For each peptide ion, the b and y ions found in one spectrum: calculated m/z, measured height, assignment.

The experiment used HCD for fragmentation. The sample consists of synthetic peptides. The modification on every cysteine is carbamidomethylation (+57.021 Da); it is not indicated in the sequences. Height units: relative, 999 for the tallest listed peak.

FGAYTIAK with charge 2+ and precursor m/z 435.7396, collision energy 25
147.113 42 y1
205.097 354 b2
218.150 83 y2
276.134 81 b3
331.234 44 y3
333.695 4 y6++
432.282 113 y4
439.198 5 b4
540.245 9 b5
595.345 221 y5
666.382 422 y6
723.404 999 y7

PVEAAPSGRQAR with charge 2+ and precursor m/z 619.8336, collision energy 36
175.119 486 y1
197.128 907 b2
246.156 36 y2
326.171 810 b3
374.215 125 y3
386.215 297 y7++
397.208 815 b4
421.733 163 y8++
457.252 999 y9++
468.245 252 b5
521.773 413 y10++
571.307 337 y11++
771.422 739 y7
842.459 251 y8
865.453 76 b9
913.496 280 y9
993.511 47 b10
1042.539 374 y10
1064.548 173 b11
1141.607 87 y11

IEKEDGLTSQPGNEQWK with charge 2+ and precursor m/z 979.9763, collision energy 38
147.113 95 y1
243.134 103 b2
333.192 253 y2
371.229 42 b3
461.251 85 y3
500.271 166 b4
551.275 9 b10++
590.293 108 y4
615.298 69 b5
644.320 59 y11++
672.320 58 b6
704.336 64 y5
761.358 80 y6
785.404 52 b7
858.410 999 y7
973.484 16 b9
986.469 17 y8
1073.501 84 y9
1101.542 44 b10
1174.549 99 y10
1344.654 60 y12
1459.681 14 y13

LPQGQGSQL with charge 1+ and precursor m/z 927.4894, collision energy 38
211.144 999 b2
260.160 610 y2
339.203 611 b3
396.224 827 b4
404.214 140 y4
524.283 356 b5
532.273 109 y5
581.304 192 b6
589.294 217 y6
668.336 214 b7
796.395 131 b8
814.405 764 y8

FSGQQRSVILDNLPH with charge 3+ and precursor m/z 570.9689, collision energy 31
156.077 299 y1
253.130 999 y2
292.129 6 b3
298.145 5 y5++
352.677 10 b6++
354.687 28 y6++
366.214 47 y3
396.193 54 b7++
411.229 22 y7++
420.188 8 b4
445.728 66 b8++
480.257 98 y4
502.270 29 b9++
558.812 9 b10++
582.330 18 y10++
595.283 208 y5
616.325 17 b11++
646.359 46 y11++
673.347 24 b12++
704.347 14 b6
708.367 211 y6
710.389 35 y12++
729.889 17 b13++
738.900 349 y13++
778.415 11 b14++
782.416 326 y14++
791.379 43 b7
821.452 101 y7
890.448 177 b8
920.520 8 y8
1003.532 75 b9
1231.643 5 b11
1345.686 8 b12

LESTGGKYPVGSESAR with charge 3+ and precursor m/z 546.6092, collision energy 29
175.119 13 y1
243.134 334 b2
246.156 5 y2
275.135 7 y5++
303.646 5 y6++
330.166 33 b3
333.188 38 y3
401.706 69 y8++
418.711 5 b8++
462.231 31 y4
467.237 30 b9++
483.238 31 y9++
488.235 3 b5
516.772 3 b10++
545.282 3 b11++
547.285 24 y10++
549.263 40 y5
575.796 29 y11++
604.307 145 y12++
606.284 347 y6
654.831 122 y13++
673.352 11 b7
698.347 999 y14++
705.353 71 y7
762.868 164 y15++
802.405 376 y8
836.415 45 b8
933.468 2 b9
965.469 126 y9
1032.536 5 b10
1089.557 2 b11
1093.564 3 y10
1150.585 3 y11
1207.607 9 y12

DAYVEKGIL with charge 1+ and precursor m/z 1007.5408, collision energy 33
187.071 66 b2
245.186 28 y2
350.135 999 b3
430.302 376 y4
449.203 358 b4
559.345 155 y5
578.246 153 b5
658.413 51 y6
706.341 47 b6
763.362 492 b7
876.446 216 b8

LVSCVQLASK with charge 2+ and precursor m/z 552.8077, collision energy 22
147.113 17 y1
213.160 467 b2
234.145 55 y2
300.192 45 b3
305.182 35 y3
403.215 7 y7++
418.266 33 y4
446.731 253 y8++
460.222 14 b4
496.266 47 y9++
546.325 75 y5
559.291 17 b5
645.393 68 y6
687.349 14 b6
800.433 15 b7
805.424 68 y7
871.471 22 b8
892.456 999 y8
958.503 6 b9
991.524 41 y9

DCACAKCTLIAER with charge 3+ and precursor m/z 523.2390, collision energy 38
175.119 469 y1
244.645 16 y4++
276.065 317 b2
304.162 92 y2
347.102 98 b3
375.199 649 y3
488.283 999 y4
495.774 83 y8++
507.133 41 b4
531.292 25 y9++
578.170 63 b5
601.367 345 y5
611.308 105 y10++
646.826 121 y11++
702.414 326 y6
726.841 16 y12++
862.445 575 y7
866.295 42 b7
967.343 44 b8
990.540 152 y8
1061.577 140 y9
1080.427 11 b9

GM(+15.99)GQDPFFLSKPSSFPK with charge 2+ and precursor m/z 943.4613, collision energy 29
147.113 74 y1
205.064 342 b2
244.166 872 y2
262.086 60 b3
390.144 87 b4
391.234 104 y3
478.266 55 y4
505.171 394 b5
565.298 26 y5
569.319 37 y10++
642.853 27 y11++
662.351 999 y6
691.379 673 y12++
748.893 169 y13++
749.292 103 b7
790.446 271 y7
841.433 201 y15++
877.478 596 y8
896.361 156 b8
990.562 445 y9
1009.445 135 b9
1096.477 38 b10
1137.630 348 y10
1224.572 50 b11
1284.699 69 y11
1381.751 964 y12
1496.778 204 y13
1642.757 74 b15
1681.858 40 y15

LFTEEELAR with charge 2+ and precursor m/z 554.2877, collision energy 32
175.119 74 y1
246.156 52 y2
261.160 196 b2
359.240 70 y3
362.207 34 b3
373.688 3 y6++
424.211 22 y7++
488.283 121 y4
497.746 13 y8++
617.325 270 y5
746.368 239 y6
847.416 999 y7
994.484 159 y8

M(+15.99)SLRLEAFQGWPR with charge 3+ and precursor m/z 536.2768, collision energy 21
175.119 17 y1
229.629 9 y3++
235.075 24 b2
252.634 8 b4++
258.140 14 y4++
272.172 125 y2
309.176 4 b5++
322.169 98 y5++
348.159 9 b3
373.697 90 b6++
395.703 113 y6++
409.215 196 b7++
431.222 24 y7++
458.251 74 y3
482.750 158 b8++
495.743 3 y8++
504.260 12 b4
515.273 999 y4
546.779 229 b9++
575.290 74 b10++
617.344 14 b5
630.336 32 y10++
643.331 310 y5
668.329 22 b11++
686.878 75 y11++
730.394 76 y12++
746.387 68 b6
790.399 64 y6
817.424 255 b7
861.437 48 y7
964.492 138 b8
990.479 4 y8
1092.551 9 b9
1149.572 20 b10